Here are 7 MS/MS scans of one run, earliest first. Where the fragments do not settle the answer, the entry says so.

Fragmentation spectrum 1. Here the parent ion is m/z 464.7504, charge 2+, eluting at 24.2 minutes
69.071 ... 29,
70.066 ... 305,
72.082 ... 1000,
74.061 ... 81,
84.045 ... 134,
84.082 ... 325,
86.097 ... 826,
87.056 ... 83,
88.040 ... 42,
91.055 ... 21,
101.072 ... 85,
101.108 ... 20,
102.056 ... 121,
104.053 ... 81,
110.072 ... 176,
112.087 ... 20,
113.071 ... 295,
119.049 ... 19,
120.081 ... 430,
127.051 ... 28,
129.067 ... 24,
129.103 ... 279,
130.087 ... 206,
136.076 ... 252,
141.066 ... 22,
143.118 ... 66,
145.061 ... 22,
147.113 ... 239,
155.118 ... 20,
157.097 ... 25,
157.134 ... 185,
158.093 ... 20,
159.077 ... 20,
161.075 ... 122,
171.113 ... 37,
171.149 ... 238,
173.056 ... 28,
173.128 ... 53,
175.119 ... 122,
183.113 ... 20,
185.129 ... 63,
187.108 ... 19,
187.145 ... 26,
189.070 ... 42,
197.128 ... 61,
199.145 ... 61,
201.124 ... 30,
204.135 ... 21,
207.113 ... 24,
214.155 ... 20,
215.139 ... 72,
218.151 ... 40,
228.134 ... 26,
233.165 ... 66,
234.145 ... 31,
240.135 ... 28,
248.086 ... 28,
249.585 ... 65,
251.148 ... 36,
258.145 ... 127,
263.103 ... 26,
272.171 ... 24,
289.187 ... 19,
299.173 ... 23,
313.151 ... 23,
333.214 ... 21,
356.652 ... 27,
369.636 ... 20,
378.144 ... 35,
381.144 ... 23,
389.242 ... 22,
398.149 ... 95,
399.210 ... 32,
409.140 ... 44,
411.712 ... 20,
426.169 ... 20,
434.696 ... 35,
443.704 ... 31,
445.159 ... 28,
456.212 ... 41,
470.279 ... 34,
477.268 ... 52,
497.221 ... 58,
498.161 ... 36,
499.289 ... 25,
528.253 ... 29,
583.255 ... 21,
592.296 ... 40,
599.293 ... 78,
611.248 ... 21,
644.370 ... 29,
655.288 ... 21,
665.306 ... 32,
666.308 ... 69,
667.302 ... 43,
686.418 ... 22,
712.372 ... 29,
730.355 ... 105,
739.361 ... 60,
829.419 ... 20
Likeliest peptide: VVMEHVSK
Match confidence: 0.80
Measured neutral mass: 927.486 Da
Peaks accounted for: 72.08 imm V; 84.05 imm E-H2O; 84.08 imm K-NH3; 101.11 imm K; 102.06 imm E; 104.05 imm M; 110.07 imm H; 129.10 y1-H2O; 130.09 y1-NH3; 147.11 y1; 171.15 a2; 199.15 b2; 234.15 y2; 333.21 y3; 398.15 int. MEH; 470.28 y4; 497.22 int. VMEH; 730.36 y6; 829.42 y7

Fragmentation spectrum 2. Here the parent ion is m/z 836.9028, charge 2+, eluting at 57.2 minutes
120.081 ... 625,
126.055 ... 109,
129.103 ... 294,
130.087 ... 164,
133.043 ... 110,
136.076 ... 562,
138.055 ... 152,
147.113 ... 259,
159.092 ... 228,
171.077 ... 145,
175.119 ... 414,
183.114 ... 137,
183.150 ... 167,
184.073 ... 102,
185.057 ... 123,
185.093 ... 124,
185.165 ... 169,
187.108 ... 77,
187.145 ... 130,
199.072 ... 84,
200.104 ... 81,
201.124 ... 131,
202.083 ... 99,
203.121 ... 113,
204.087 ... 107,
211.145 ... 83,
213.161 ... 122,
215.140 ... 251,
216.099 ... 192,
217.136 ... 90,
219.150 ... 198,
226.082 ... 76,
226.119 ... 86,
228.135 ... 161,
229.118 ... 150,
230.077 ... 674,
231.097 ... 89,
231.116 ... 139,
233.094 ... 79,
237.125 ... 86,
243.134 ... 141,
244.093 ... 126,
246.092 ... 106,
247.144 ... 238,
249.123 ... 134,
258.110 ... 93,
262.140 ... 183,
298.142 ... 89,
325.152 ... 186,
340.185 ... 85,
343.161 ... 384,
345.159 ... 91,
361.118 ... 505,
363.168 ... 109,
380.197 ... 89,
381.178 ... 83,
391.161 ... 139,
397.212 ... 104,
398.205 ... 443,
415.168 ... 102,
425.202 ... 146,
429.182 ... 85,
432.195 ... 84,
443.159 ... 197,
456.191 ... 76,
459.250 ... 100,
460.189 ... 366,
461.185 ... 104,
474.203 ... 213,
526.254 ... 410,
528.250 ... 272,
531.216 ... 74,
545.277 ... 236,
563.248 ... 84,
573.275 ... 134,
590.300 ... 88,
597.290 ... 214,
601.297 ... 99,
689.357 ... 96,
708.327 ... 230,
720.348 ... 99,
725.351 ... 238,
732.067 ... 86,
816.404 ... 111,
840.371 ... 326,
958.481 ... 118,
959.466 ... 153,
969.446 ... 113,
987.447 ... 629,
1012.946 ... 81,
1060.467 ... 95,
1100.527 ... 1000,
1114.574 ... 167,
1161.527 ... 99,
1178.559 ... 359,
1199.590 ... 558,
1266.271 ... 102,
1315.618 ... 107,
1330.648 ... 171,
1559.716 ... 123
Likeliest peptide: LN[Deamidated]NMVLFDQATYDK
Match confidence: 0.75
Alternatives: LNN[Deamidated]MVLFDQATYDK 0.20
Measured neutral mass: 1671.791 Da
Peaks accounted for (top candidate): 120.08 imm F; 129.10 y1-H2O; 130.09 y1-NH3; 136.08 imm Y; 147.11 y1; 201.12 a2; 229.12 b2; 262.14 y2; 325.15 b3-H2O; 343.16 b3; 345.16 int. NMV; 361.12 int. N[Deamidated]NM; 391.16 int. FDQ; 425.20 y3; 456.19 b4-H2O; 460.19 int. N[Deamidated]NMV; 474.20 b4; 526.25 y4; 545.28 a5; 573.28 b5; 597.29 y5; 708.33 y6-NH3; 725.35 y6; 816.40 b7-NH3; 840.37 y7; 969.45 y8-H2O; 987.45 y8; 1100.53 y9; 1199.59 y10; 1330.65 y11; 1559.72 y13

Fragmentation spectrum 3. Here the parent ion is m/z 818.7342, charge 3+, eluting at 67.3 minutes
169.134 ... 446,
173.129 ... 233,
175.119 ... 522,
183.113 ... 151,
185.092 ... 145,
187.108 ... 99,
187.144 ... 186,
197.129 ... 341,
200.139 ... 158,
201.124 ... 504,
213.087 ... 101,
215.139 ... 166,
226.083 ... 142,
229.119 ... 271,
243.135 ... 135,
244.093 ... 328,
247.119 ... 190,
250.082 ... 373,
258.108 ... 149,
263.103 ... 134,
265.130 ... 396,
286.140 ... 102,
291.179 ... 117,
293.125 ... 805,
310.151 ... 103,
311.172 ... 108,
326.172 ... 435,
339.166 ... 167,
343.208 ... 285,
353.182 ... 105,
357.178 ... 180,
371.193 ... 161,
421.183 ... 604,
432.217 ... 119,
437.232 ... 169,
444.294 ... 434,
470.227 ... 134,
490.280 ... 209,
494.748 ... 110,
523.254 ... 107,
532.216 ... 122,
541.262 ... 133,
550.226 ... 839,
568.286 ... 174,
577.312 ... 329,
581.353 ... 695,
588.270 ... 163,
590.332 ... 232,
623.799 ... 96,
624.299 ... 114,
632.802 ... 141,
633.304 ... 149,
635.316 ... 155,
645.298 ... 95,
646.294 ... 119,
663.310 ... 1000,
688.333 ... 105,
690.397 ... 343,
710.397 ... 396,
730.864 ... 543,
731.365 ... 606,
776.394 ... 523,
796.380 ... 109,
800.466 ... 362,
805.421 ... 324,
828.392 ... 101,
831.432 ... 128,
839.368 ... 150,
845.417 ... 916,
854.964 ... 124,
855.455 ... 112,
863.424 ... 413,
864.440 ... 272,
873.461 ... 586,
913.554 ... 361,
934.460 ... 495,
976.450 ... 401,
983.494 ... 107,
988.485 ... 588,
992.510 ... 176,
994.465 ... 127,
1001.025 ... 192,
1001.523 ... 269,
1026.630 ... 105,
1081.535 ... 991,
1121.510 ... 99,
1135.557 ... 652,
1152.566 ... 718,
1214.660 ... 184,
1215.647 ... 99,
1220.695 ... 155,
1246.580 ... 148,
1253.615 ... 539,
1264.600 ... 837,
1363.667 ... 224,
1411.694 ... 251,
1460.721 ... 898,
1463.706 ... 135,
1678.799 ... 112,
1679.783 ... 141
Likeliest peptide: [Delta:H(2)C(2)]-EHQELLSMPVEFDYEHGLVR
Match confidence: 0.90
Measured neutral mass: 2453.181 Da
Peaks accounted for: 169.13 int. PV-CO; 173.13 int. LS-CO; 175.12 y1; 183.11 int. LS-H2O; 197.13 int. PV; 201.12 int. LS; 215.14 int. EL-CO; 229.12 int. VE; 243.14 int. EL; 258.11 int. QE; 263.10 int. FD; 265.13 a2; 291.18 y5++; 293.13 b2; 326.17 int. PVE; 353.18 int. QEL-H2O; 371.19 int. QEL; 421.18 b3; 432.22 b7++; 437.23 y7++; 444.29 y4; 494.75 y8++; 532.22 b4-H2O; 550.23 b4; 568.29 y9++; 581.35 y5; 588.27 int. PVEFD; 623.80 y10-H2O++; 624.30 y10-H2O++ isotope; 632.80 y10++; 633.30 y10++ isotope; 635.32 a5; 645.30 b5-H2O; 663.31 b5; 710.40 y6; 730.86 y12++; 731.37 y12++ isotope; 776.39 b6; 796.38 y13++; 845.42 b7-H2O; 855.46 y7-H2O; 863.42 b7; 873.46 y7; 976.45 b8-H2O; 988.49 y8; 994.47 b8; 1081.54 y18++; 1135.56 y9; 1246.58 y10-H2O; 1264.60 y10; 1363.67 y11; 1460.72 y12; 1678.80 y14

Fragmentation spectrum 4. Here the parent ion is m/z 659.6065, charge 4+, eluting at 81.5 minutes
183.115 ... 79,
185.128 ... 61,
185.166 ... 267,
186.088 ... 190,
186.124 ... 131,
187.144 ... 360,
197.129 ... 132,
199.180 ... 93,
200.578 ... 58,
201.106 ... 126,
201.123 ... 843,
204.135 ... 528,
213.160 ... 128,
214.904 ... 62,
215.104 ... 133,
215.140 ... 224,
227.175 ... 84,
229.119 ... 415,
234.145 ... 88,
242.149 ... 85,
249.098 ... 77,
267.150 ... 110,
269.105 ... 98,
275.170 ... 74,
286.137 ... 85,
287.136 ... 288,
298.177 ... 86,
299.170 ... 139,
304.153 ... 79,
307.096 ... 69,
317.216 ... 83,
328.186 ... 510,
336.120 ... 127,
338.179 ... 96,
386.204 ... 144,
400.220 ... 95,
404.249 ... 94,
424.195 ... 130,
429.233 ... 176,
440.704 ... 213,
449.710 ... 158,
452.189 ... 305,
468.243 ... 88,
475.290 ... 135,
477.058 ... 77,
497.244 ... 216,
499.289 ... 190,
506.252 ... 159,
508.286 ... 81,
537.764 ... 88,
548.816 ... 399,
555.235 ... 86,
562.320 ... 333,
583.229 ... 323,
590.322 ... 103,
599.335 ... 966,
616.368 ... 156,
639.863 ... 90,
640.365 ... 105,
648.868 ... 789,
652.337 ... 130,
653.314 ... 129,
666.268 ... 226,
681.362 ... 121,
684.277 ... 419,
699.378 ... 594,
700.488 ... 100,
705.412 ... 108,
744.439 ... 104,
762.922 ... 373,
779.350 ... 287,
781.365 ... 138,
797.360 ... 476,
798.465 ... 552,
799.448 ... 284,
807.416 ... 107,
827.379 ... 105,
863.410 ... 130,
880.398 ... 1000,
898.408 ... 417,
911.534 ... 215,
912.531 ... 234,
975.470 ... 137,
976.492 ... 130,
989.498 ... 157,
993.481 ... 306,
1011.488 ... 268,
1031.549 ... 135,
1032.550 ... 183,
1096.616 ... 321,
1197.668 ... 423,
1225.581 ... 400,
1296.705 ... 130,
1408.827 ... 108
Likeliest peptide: ADQHMTITLVDIVTGQIVHSASIGK isolated at M+1
Match confidence: 0.99
Chemical formula: C114H192N32O37S
Measured neutral mass: 2634.397 Da (M+1 peak)
Peaks accounted for: 183.12 int. VT-H2O; 185.17 int. LV-CO; 186.09 int. GQ; 186.12 y2-H2O; 187.14 int. TI-CO; 197.13 int. TI-H2O; 201.12 int. VT; 204.14 y2; 213.16 int. LV; 215.10 int. VD; 215.14 int. TI; 229.12 int. DI; 242.15 int. QI; 269.11 int. HM; 287.14 a3; 299.17 int. GQI; 317.22 y3; 328.19 int. LVD; 386.20 int. VTGQ; 400.22 int. TGQI; 404.25 y4; 424.20 a4; 429.23 int. TLVD; 440.70 b8-H2O++; 449.71 b8++; 452.19 b4; 475.29 y5; 497.24 b9-H2O++; 506.25 b9++; 548.82 y11++; 555.24 a5; 562.32 y6; 583.23 b5; 590.32 y12-H2O++; 599.34 y12++; 639.86 y13-H2O++; 640.37 y13-NH3++; 648.87 y13++; 666.27 b6-H2O; 681.36 y7-H2O; 684.28 b6; 699.38 y7; 705.41 y14++; 762.92 y15++; 779.35 b7-H2O; 797.36 b7; 880.40 b8-H2O; 898.41 b8; 911.53 y9; 912.53 y9 isotope; 993.48 b9-H2O; 1011.49 b9; 1096.62 y11; 1197.67 y12; 1225.58 b11; 1296.71 y13

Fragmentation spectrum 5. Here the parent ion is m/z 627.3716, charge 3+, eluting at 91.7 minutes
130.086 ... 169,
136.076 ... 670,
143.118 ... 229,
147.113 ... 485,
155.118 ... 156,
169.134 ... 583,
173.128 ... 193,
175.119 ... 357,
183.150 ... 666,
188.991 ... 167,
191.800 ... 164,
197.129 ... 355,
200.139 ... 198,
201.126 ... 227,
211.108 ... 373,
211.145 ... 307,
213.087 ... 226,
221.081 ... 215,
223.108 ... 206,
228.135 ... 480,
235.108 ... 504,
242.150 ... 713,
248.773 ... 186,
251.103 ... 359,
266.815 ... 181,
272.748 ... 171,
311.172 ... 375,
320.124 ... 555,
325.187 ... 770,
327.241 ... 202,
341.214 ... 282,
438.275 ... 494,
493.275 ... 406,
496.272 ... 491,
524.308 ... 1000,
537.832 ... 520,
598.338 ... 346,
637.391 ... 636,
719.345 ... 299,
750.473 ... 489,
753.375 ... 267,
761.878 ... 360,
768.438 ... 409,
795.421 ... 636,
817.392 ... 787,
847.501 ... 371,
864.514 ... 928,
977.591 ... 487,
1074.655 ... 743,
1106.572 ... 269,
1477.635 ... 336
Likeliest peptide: AGLLSYSIPLNLITYLK isolated at M+1
Match confidence: 0.99
Chemical formula: C90H147N19O24
Measured neutral mass: 1879.093 Da (M+1 peak)
Peaks accounted for: 130.09 y1-NH3; 136.08 imm Y; 147.11 y1; 242.15 b3; 325.19 int. PLN; 524.31 y4; 537.83 y9++; 637.39 y5; 750.47 y6; 847.50 y7-NH3; 864.51 y7; 1074.66 y9

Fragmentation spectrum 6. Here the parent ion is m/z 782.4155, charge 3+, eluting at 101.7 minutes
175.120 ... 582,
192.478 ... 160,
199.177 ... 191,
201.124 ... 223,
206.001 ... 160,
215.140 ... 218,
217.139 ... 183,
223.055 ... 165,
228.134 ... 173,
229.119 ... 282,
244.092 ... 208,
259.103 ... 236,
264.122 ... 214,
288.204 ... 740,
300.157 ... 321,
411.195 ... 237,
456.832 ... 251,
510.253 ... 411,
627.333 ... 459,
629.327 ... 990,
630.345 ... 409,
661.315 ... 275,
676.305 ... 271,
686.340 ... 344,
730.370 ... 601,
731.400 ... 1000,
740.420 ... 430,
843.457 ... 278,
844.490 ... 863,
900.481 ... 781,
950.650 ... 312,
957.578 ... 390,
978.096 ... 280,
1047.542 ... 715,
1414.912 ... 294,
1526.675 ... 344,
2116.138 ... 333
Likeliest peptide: EGILDVIPESMLFGLTPEDLR isolated at M+1
Match confidence: 0.99
Chemical formula: C105H170N24O34S
Measured neutral mass: 2344.225 Da (M+1 peak)
Peaks accounted for: 175.12 y1; 201.12 int. LD-CO; 215.14 int. LT; 229.12 int. LD; 288.20 y2; 300.16 b3; 510.25 b5-H2O; 627.33 b6; 629.33 y5; 730.37 y6; 740.42 b7; 843.46 y7; 900.48 y8; 1047.54 y9

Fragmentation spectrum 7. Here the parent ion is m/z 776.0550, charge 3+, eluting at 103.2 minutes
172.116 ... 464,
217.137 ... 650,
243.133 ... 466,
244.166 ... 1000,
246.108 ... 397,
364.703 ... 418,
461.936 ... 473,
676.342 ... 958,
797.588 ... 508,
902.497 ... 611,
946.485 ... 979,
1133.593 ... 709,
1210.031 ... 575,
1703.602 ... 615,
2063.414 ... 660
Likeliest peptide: MINSSTSLEMVTEIIETMAPK isolated at M+1
Match confidence: 0.60
Measured neutral mass: 2325.143 Da (M+1 peak)
Peaks accounted for: 217.14 a2; 244.17 y2; 676.34 y6; 902.50 y8

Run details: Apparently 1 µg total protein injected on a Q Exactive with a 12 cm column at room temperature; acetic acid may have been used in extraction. Protein cleavage by trypsin. Fragmentation = HCD.